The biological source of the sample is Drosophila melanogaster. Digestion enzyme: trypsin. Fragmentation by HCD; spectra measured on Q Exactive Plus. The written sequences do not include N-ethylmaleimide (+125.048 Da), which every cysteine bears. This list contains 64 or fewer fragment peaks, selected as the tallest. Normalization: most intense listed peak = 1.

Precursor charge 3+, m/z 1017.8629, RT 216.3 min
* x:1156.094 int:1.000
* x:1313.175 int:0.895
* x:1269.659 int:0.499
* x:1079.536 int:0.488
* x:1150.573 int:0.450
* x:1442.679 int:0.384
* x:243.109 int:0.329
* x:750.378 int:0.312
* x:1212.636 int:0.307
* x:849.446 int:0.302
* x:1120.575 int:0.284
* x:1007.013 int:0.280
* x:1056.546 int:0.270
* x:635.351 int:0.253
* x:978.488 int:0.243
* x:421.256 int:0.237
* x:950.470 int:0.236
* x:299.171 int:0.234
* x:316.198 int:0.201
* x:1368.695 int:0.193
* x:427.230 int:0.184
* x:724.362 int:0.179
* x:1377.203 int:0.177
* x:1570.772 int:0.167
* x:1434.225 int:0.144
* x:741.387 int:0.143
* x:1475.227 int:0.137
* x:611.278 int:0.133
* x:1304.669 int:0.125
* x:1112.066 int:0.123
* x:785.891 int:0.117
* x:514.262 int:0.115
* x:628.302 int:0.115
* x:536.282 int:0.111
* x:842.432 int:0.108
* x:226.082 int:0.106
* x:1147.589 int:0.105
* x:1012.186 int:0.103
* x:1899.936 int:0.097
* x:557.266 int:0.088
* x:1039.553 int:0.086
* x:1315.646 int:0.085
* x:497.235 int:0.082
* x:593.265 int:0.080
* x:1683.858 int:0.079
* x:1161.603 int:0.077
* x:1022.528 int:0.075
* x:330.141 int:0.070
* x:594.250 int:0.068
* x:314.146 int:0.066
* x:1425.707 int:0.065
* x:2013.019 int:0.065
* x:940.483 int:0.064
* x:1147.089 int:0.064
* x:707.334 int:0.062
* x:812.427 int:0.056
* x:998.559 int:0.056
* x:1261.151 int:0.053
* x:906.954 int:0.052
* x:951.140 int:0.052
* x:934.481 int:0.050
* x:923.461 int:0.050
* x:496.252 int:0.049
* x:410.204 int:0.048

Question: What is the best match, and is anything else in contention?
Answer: LANQSNIAQVLSELKEYATEVDVDFVR
Est. probability: 0.99
Competing matches: n/a

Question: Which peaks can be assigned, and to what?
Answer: 243.109 internal NQ, 299.171 b3, 314.146 internal ANQ, 330.141 internal NQS, 410.204 b4-NH3, 421.256 y3, 427.230 b4, 496.252 b5-H2O, 497.235 b5-NH3, 514.262 b5, 536.282 y4, 611.278 b6-NH3, 628.302 b6, 635.351 y5, 724.362 b7-NH3, 741.387 b7, 750.378 y6, 785.891 y13 2+, 812.427 b8, 842.432 y14 2+, 849.446 y7, 906.954 y15 2+, 923.461 b9-NH3, 940.483 b9, 950.470 y16 2+, 978.488 y8, 1007.013 y17 2+, 1012.186 precursor-NH3 3+, 1022.528 b10-NH3, 1039.553 b10, 1056.546 y18 2+, 1079.536 y9, 1112.066 y19-NH3 2+, 1120.575 y19 2+, 1147.089 y20-H2O 2+, 1147.589 y20-NH3 2+, 1150.573 y10, 1156.094 y20 2+, 1212.636 y21 2+, 1261.151 y22-NH3 2+, 1269.659 y22 2+, 1304.669 y23-NH3 2+, 1313.175 y23 2+, 1377.203 y24 2+, 1425.707 y25-NH3 2+, 1434.225 y25 2+, 1442.679 y12, 1570.772 y13, 1683.858 y14, 1899.936 y16, 2013.019 y17